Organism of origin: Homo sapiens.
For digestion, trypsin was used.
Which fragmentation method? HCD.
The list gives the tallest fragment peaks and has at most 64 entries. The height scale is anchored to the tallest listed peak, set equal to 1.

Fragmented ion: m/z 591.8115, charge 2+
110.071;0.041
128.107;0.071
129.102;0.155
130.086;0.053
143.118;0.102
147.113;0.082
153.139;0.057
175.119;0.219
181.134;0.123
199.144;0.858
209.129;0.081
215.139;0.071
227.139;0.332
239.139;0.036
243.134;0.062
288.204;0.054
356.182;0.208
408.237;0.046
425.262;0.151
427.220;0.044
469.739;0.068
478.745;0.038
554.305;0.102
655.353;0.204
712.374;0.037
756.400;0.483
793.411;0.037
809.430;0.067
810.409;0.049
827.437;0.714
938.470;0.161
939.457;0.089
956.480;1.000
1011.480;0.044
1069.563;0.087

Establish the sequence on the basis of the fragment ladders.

The precursor is at m/z 591.8115, its charge is 2+, and its neutral mass is 1181.608 Da.

From the C-terminus, the y series, with water plus one proton (19.018) as its origin:
y1 175.119: +156.101 = R
y2 288.204: +113.085 = L/I
y3 425.262: +137.058 = H
y4 554.305: +129.043 = E
y5 655.353: +101.048 = T
y6 756.400: +101.047 = T
y7 827.437: +71.037 = A
y8 956.480: +129.043 = E
y9 1069.563: +113.083 = L/I
Last y ion to MH+: 113.05 = A with the terminal +42.01

b ladder as read from the N-terminus, with a proton (1.007) as the base:
b? 227.139: +226.132 = a gap, not read here
b? 356.182: +129.043 = E
b? 427.220: +71.038 = A

We match the spectrum to [Acetyl]-ALEATTEHIR, calculated mass 1181.604 Da. The steps do not tell L from I, so the letters chosen there are not shown by the ladders.

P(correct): 0.99
Assigned peaks: imm H at 110.071 | y1 at 175.119 | a2 at 199.144 | b2-H2O at 209.129 | internal LE-CO at 215.139 | b2 at 227.139 | internal LE at 243.134 | y2 at 288.204 | b3 at 356.182 | y3-NH3 at 408.237 | y3 at 425.262 | b4 at 427.220 | y8-H2O²⁺ at 469.739 | y8²⁺ at 478.745 | y4 at 554.305 | y5 at 655.353 | y6 at 756.400 | y7-H2O at 809.430 | y7-NH3 at 810.409 | y7 at 827.437 | y8-H2O at 938.470 | y8-NH3 at 939.457 | y8 at 956.480 | y9 at 1069.563